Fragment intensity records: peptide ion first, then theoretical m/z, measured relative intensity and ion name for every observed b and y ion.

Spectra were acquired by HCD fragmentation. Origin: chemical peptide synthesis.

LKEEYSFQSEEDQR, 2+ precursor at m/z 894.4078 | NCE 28
175.119	7	y1
242.186	36	b2
303.178	100	y2
371.229	29	b3
418.204	14	y3
500.271	21	b4
547.247	14	y4
663.335	21	b5
676.290	14	y5
750.367	14	b6
763.322	43	y6
837.866	50	y13 2+
891.380	36	y7
897.435	14	b7
1025.494	14	b8
1038.449	43	y8
1125.481	86	y9
1288.544	50	y10
1417.587	36	y11
1485.638	36	b12
1546.629	71	y12

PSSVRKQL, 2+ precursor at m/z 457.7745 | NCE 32
132.102	4	y1
185.092	9	b2
328.198	4	b6 2+
365.732	2	y6 2+
392.227	17	b7 2+
409.248	10	y7 2+
544.357	5	y4
643.425	7	y5
655.389	6	b6
730.457	42	y6
817.489	100	y7

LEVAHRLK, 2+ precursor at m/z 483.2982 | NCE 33
147.113	20	y1
243.134	96	b2
260.197	4	y2
277.182	14	y4 2+
312.701	22	y5 2+
342.202	12	b3
353.703	8	b6 2+
362.235	48	y6 2+
410.245	2	b7 2+
416.298	15	y3
426.756	25	y7 2+
553.357	50	y4
624.394	93	y5
723.462	100	y6
819.484	3	b7
852.505	31	y7

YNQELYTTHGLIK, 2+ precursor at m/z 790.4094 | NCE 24
147.113	23	y1
260.197	17	y2
278.114	33	b2
373.281	4	y3
406.172	27	b3
430.302	22	y4
523.306	2	y9 2+
535.215	40	b4
567.361	19	y5
587.827	2	y10 2+
604.273	2	b10 2+
648.299	25	b5
651.856	64	y11 2+
660.815	6	b11 2+
668.409	23	y6
708.878	47	y12 2+
717.357	5	b12 2+
769.457	66	y7
811.362	10	b6
912.410	3	b7
932.520	100	y8
1013.457	2	b8
1045.604	65	y9
1150.516	7	b9
1174.647	49	y10
1207.538	4	b10
1302.705	22	y11
1320.622	15	b11
1433.706	20	b12

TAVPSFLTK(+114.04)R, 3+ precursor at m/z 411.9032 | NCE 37
173.092	87	b2
175.119	61	y1
272.160	19	b3
417.257	32	y2
481.775	8	y7 2+
518.305	100	y3
631.389	79	y4
778.457	41	y5
865.489	78	y6
962.542	11	y7